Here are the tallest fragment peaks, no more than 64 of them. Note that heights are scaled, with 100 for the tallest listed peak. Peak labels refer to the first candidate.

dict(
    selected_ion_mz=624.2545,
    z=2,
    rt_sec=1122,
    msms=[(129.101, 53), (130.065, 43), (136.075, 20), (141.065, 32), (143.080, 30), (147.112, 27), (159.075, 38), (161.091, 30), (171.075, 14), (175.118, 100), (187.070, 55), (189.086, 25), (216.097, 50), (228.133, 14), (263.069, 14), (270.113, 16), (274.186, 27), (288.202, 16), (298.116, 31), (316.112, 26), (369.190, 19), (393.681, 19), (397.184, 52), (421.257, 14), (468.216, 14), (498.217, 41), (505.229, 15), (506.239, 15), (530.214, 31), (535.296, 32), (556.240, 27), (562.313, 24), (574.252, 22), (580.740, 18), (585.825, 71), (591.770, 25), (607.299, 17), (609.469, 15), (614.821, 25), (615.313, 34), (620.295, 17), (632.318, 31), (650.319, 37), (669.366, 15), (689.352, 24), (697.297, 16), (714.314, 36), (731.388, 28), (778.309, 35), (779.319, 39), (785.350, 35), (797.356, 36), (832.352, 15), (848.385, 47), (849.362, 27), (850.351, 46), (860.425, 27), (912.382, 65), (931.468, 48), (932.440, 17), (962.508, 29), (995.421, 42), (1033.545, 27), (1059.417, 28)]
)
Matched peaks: a2 at 161.09, b2-H2O at 171.08, y1 at 175.12, b2 at 189.09, y2 at 274.19, y3 at 421.26, y8-CH4SO++ at 498.22, y8++ at 530.21, y4 at 535.30, y9++ at 580.74, y5 at 650.32, y6 at 797.36, y7-CH4SO at 848.39, y7 at 912.38, y8-CH4SO at 995.42, y8 at 1059.42
Candidate: STM(+15.99)DM(+15.99)DNFVR
Match confidence: secure, 99%
Modified residues: oxidation on M3 and oxidation on M5
Formula: C49H78N14O20S2
Monoisotopic mass: 1246.4958 Da
Error: -1.1 ppm
Matched intensity: 30%
Protein: Protein meg-1 (meg-1, Q21126)
Neutral mass: 1246.494 Da
Residues whose order the peaks leave open: none

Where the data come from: The sample under study is from Caenorhabditis elegans. Cleaved with trypsin. How were the spectra acquired? On Orbitrap Exploris 480, using HCD.